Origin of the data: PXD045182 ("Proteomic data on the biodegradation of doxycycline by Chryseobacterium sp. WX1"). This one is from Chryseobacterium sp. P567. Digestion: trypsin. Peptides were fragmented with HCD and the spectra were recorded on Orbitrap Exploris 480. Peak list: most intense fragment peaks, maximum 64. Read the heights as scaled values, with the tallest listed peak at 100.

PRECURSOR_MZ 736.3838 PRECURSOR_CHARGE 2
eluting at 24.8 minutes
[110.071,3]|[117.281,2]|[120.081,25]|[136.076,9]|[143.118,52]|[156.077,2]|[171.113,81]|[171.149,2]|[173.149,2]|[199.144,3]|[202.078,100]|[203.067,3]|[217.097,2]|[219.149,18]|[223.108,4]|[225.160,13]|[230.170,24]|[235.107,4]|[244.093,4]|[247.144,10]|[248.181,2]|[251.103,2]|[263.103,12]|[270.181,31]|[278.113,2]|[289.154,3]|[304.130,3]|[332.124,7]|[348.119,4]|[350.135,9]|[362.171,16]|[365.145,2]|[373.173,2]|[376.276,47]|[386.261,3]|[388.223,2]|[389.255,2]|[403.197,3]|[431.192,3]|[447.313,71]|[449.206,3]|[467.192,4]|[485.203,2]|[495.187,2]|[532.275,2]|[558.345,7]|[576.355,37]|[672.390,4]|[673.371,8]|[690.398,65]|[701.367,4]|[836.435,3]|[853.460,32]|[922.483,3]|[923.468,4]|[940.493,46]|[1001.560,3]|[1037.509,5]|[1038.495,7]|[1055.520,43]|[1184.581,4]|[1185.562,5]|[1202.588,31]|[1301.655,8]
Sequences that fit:
1. AVVFDSYNEAK[TMT6plex] (99%)
Precursor error: -1.8 ppm | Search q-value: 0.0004
Annotated peaks:
* 376.276 = y1
* 447.313 = y2
* 576.355 = y3
* 690.398 = y4
* 853.460 = y5
* 940.493 = y6
* 1055.520 = y7
* 1202.588 = y8
* 1301.655 = y9
* 171.113 = b2
* 270.181 = b3
* 532.275 = b5
* 558.345 = y3-H2O
* 672.390 = y4-H2O
* 673.371 = y4-NH3
* 836.435 = y5-NH3
* 922.483 = y6-H2O
* 923.468 = y6-NH3
* 1037.509 = y7-H2O
* 1038.495 = y7-NH3
* 1184.581 = y8-H2O
* 1185.562 = y8-NH3
* 143.118 = a2
* 171.149 = int. VV-CO
* 199.144 = int. VV
* 203.067 = int. DS
* 219.149 = int. VF-CO
* 223.108 = int. SY-CO
* 235.107 = int. FD-CO
* 244.093 = int. NE
* 247.144 = int. VF
* 251.103 = int. SY
* 263.103 = int. FD
* 278.113 = int. YN
* 332.124 = int. FDS-H2O
* 350.135 = int. FDS
* 362.171 = int. VFD
* 365.145 = int. SYN
* 449.206 = int. VFDS
* 120.081 = immonium F
* 136.076 = immonium Y
* 230.170 = tag ion